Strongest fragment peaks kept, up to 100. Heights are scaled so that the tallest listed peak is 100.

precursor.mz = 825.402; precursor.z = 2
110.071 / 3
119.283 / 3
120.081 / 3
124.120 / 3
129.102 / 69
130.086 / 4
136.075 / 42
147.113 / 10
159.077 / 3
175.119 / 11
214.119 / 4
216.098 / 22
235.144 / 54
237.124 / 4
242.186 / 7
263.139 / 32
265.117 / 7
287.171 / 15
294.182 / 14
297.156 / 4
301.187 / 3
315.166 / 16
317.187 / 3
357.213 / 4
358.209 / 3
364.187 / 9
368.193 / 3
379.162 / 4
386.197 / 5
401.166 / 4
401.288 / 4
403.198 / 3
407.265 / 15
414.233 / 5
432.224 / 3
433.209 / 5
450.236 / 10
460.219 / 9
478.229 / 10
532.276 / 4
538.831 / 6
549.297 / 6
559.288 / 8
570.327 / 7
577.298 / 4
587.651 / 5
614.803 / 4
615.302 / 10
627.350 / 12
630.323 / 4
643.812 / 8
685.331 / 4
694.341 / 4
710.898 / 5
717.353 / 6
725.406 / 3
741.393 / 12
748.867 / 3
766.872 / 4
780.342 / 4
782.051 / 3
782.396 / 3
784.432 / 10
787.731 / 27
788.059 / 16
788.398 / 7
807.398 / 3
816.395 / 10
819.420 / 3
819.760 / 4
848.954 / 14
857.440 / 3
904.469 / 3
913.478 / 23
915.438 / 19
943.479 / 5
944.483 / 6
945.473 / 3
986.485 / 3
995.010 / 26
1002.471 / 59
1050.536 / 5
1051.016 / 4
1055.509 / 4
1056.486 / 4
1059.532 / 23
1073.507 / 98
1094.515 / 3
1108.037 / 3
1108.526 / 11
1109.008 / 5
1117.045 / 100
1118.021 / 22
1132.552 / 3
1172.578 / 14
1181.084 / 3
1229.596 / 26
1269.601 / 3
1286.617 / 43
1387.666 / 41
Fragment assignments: 147.113 is y1, 294.182 is y2, 407.265 is y3, 570.327 is y4, 627.350 is y5, 741.393 is y6, 915.438 is y7, 1002.471 is y8, 1073.507 is y9, 1172.578 is y10, 1229.596 is y11, 615.302 is y11(2+), 1286.617 is y12, 643.812 is y12(2+), 1387.666 is y13, 694.341 is y13(2+), 263.139 is b2, 364.187 is b3, 478.229 is b5, 577.298 is b6, 129.102 is y1-H2O, 130.086 is y1-NH3, 1056.486 is y9-NH3, 1269.601 is y12-NH3, 685.331 is y13-H2O(2+), 403.198 is b4-H2O, 460.219 is b5-H2O, 559.288 is b6-H2O, 630.323 is b7-H2O, 717.353 is b8-H2O, 235.144 is a2, 450.236 is a5, 816.395 is parent-H2O(2+), 159.077 is int TG, 214.119 is int GGV, 216.098 is int TGG, 237.124 is int YT-CO, 265.117 is int YT, 315.166 is int TGGV, 379.162 is int YTGG, 120.081 is immonium F, 136.075 is immonium Y
Best candidate: VYTGGVASC(+71.04)NGYLFK (90%)
Formula: C75H112N18O22S | Calculated monoisotopic mass: 1648.7919 Da | Explained intensity: 61% | Organism: Akkermansia muciniphila | Precursor neutral mass: 1648.789 Da

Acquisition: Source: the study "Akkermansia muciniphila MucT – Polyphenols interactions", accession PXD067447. Sample organism: Akkermansia muciniphila ATCC BAA-835. Sample details: strain: MucT (ATCC BAA-835); material: cells; medium: basal medium; treatment: vehicle control; time: 21 h. Proteins were cut into peptides with trypsin. The peptide ions were fragmented by HCD; the mass spectrometer was Orbitrap Exploris 480.